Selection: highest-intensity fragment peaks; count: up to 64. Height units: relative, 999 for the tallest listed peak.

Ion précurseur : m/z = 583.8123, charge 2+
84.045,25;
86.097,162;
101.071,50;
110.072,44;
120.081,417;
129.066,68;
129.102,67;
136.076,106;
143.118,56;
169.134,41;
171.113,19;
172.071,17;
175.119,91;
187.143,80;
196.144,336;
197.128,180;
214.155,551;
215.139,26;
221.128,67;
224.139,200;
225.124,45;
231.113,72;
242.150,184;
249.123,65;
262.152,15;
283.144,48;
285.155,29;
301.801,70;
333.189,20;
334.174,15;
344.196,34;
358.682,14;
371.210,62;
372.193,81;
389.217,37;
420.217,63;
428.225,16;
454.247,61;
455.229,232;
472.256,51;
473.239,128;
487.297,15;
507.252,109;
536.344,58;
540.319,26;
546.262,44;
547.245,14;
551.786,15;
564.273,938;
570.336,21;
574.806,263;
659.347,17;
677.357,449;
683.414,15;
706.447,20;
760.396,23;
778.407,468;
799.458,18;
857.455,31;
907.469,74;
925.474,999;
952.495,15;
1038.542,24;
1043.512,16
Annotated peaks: y1 at 175.119, y2 at 262.152, y3 at 333.189, y4 at 420.217, y5 at 507.252, y6 at 564.273, y7 at 677.357, y8 at 778.407, y9 at 925.474, b2 at 242.150, b3 at 389.217, y6-H2O at 546.262, y6-NH3 at 547.245, y7-H2O at 659.347, y8-H2O at 760.396, y9-H2O at 907.469, b2-H2O at 224.139, b2-NH3 at 225.124, b3-H2O at 371.210, b3-NH3 at 372.193, b4-H2O at 472.256, b4-NH3 at 473.239, a1 at 101.071, a2 at 214.155, precursor-H2O^2 at 574.806, int(LG-CO) at 143.118, int(LG) at 171.113, int(TL-CO) at 187.143, int(TL-H2O) at 197.128, int(TL) at 215.139, int(FT-CO) at 221.128, int(FT-H2O) at 231.113, int(FT) at 249.123, imm(Q-NH3) at 84.045, imm(L/I) at 86.097, imm(F) at 120.081
Potential peptides:
1) QIFTLGSSASR (firm)
Modifications: none
Theoretical neutral mass: 1165.6091 Da
Error: +0.8 ppm
Explained intensity: 81%
Bonds covered: 9 of 10
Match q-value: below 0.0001
From protein: Replication factor C subunit 3 (SMACR_08123, A0A8S8ZCJ6)
Location: 136-146
Species: Sordaria macrospora
Residues the ladder does not order: Q1-I2

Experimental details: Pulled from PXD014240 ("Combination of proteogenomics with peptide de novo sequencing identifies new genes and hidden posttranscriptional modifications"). Sample: Sordaria macrospora. Recorded for this sample: strain: R19027 (wild type); genotype: wild type; genome: PRJNA391581; material: mycelium; time: 7 days; medium: BMM liquid medium; method: trypsin digestion, pH 8. Cleaved with trypsin.